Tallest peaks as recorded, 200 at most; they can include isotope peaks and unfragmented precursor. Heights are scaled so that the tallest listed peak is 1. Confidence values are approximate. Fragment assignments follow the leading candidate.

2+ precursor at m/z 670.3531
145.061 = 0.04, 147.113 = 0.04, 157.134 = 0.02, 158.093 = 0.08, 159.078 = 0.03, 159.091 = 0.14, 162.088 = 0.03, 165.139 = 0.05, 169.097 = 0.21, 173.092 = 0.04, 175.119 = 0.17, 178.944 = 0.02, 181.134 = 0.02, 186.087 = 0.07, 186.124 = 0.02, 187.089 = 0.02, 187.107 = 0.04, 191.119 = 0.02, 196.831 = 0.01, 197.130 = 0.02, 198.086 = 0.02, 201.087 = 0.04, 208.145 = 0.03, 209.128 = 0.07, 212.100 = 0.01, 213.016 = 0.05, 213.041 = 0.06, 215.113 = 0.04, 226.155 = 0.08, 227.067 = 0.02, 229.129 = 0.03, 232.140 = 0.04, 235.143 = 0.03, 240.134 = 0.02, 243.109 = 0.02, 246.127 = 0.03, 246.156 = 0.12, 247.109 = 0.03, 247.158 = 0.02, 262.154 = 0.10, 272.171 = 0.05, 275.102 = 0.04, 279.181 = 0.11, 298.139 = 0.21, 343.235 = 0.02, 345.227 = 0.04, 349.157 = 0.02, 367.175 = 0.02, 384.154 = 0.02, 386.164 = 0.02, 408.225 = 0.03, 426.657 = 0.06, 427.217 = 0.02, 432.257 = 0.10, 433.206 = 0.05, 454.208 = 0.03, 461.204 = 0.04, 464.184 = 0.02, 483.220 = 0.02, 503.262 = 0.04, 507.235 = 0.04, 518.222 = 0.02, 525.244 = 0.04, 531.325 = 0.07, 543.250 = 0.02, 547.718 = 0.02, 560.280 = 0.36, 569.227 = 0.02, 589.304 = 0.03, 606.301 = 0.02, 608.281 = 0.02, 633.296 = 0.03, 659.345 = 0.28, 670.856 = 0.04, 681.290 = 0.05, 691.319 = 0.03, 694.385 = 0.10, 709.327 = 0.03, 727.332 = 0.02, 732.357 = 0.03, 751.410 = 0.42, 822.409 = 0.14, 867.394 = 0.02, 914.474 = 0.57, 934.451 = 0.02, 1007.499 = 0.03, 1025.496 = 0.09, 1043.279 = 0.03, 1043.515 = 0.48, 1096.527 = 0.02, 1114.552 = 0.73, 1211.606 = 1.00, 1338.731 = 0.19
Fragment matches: y1 +R (175.119), y2 +G (232.140), y3 +L (345.227), y4 +S (432.257), y5 +V (531.325), y6 +Y (694.385), y7 +G (751.410), y8 +Y (914.474), y9 +E (1043.515), y10 +A (1114.552), y11 +P (1211.606), y11^2 (606.301), b2 +KP (226.155), b5 +AEY (589.304), y1-NH3 (158.093), y2-NH3 (215.113), y9-H2O (1025.496), b2-H2O (208.145), b2-NH3 (209.128), b3-H2O (279.181), b4-H2O (408.225), int. PA (169.097), int. AE-CO (173.092), int. VS (187.107), int. AE (201.087), int. PAE (298.139), int. YGY (384.154), int. PAEY (461.204), int. YGYV (483.220), int. PAEYG (518.222), int. PAEYGY (681.290)
ID: KPAEYGYVSLGR
Confidence: 0.99
Could also be: -
PTMs: none | Calculated monoisotopic mass: 1338.6932 Da | Error: -1.2 ppm | Matched intensity: 63% | Measured neutral mass: 1338.692 Da | Order taken from the database: none

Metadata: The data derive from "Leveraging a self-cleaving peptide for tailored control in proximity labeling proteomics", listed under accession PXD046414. Sample source (organism): Homo sapiens. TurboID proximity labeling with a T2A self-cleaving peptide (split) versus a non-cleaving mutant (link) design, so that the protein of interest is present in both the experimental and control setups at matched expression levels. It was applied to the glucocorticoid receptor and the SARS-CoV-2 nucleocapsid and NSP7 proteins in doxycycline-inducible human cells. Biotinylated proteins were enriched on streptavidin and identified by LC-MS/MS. Sample conditions: material: cells; extract: streptavidin pull-down of biotinylated proteins. The protein sample was treated with trypsin for digestion. The instrument in this experiment was Q Exactive HF. Processing: isotope clusters collapsed and converted to charge 1; other peaks left as measured.